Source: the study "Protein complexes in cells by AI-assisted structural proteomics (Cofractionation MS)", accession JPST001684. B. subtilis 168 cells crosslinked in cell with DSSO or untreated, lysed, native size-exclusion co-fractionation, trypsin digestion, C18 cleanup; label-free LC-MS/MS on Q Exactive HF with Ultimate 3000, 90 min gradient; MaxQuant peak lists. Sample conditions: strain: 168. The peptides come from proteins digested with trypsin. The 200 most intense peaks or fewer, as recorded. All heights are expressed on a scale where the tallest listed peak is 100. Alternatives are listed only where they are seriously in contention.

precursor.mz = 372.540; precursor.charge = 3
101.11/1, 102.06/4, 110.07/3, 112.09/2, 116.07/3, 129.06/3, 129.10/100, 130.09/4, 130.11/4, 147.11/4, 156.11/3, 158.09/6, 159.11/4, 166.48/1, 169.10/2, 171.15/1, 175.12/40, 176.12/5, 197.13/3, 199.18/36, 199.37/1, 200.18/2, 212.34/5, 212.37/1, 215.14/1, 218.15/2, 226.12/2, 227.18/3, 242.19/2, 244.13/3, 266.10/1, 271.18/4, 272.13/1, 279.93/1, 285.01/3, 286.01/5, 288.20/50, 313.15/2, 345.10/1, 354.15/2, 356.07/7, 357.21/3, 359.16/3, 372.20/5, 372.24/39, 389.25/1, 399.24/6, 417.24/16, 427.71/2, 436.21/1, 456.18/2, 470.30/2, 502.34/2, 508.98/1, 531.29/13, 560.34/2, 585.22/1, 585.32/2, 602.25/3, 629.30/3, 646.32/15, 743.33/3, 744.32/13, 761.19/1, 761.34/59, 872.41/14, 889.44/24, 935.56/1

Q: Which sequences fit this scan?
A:
- LIKDDNEIR, firm, 99%

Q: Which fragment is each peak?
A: y(1) (175.12); y(2) (288.20); y(3) (417.24); y(4) (531.29); y(5) (646.32); y(6) (761.34); y(7) (889.44); b(2) (227.18); b(4) (470.30); b(5) (585.32); y(1)-17 (158.09); y(2)-17 (271.18); y(3)-18 (399.24); y(6)-18 (743.33); y(6)-17 (744.32); y(7)-17 (872.41); y(7)-18^2+ (436.21); a(2) (199.18); internal IK (242.19); internal KD (244.13); internal DDN (345.10); internal IKD (357.21); internal KDD (359.16); Imm-K (101.11); Imm-E (102.06); Imm-R-17 (112.09); y(1) isotope (176.12); a(2) isotope (200.18)

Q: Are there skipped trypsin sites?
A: Missed cleavage count: 1; located after K3.

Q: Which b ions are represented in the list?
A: b2, b4 and b5.